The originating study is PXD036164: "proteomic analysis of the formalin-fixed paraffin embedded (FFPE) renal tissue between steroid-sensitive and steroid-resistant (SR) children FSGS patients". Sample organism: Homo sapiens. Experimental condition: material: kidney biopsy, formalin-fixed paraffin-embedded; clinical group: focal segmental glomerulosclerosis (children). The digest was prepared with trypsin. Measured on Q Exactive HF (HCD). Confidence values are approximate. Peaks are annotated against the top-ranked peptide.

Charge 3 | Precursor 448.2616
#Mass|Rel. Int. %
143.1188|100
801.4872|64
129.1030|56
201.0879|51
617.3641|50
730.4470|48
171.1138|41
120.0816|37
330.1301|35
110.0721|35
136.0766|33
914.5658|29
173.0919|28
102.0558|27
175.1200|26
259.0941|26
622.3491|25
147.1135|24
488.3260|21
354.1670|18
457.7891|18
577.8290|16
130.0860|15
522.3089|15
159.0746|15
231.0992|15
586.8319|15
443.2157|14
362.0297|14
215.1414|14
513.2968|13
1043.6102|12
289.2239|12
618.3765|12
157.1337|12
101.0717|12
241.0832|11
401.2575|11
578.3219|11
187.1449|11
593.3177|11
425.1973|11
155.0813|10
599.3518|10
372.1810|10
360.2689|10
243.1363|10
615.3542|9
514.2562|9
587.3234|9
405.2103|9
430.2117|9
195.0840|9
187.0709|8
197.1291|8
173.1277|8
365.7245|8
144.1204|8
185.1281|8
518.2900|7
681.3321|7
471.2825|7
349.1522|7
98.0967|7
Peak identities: {"101.0717": "Imm-Q", "102.0558": "Imm-E", "129.1030": "y(1)-H2O+", "130.0860": "y(1)-NH3+", "143.1188": "a(2)+", "144.1204": "a(2)+ M+1", "147.1135": "y(1)+", "157.1337": "int. LA-CO", "171.1138": "b(2)+", "173.0919": "int. AE-CO", "185.1281": "int. LA", "201.0879": "int. AE", "215.1414": "int. EL-CO", "231.0992": "int. EE-CO", "241.0832": "int. EE-H2O", "243.1363": "int. EL", "259.0941": "int. EE", "289.2239": "y(2)+", "330.1301": "int. AEE", "365.7245": "y(6)++", "443.2157": "int. AEEL", "457.7891": "y(8)++", "488.3260": "y(4)+", "522.3089": "y(9)++", "577.8290": "y(10)-H2O++", "578.3219": "y(10)-NH3++", "586.8319": "y(10)++", "599.3518": "y(5)-H2O+", "617.3641": "y(5)+", "622.3491": "y(11)++", "730.4470": "y(6)+", "801.4872": "y(7)+", "914.5658": "y(8)+", "1043.6102": "y(9)+"}
Ranking:
1. VAEELALEQAK[Methyl]K	strong, 90%
Mass error: +9.4 ppm | Share of listed intensity explained: 69% | Bond coverage: 10 of 11 | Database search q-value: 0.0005 | Protein match: MICOS complex subunit MIC19 (CHCHD3, Q9NX63) | Order taken from the database: Q9-A10